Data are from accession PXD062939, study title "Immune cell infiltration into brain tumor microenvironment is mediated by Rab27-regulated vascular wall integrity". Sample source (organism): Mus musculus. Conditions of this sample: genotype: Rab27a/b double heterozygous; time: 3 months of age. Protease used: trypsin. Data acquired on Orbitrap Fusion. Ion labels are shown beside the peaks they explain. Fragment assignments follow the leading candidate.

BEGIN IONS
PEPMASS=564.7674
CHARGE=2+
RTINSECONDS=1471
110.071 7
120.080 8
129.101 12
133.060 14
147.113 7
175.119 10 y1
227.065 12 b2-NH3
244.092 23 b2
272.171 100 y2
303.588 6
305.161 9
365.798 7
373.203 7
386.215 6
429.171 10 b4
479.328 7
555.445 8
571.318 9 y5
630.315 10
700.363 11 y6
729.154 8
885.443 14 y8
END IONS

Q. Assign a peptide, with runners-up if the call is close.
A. DQNAEALDPR (firm)

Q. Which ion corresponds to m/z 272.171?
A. It is y2 at m/z 272.171: the last 2 residues (PR), charge 1+.

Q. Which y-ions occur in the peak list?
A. y1, y2, y5, y6 and y8.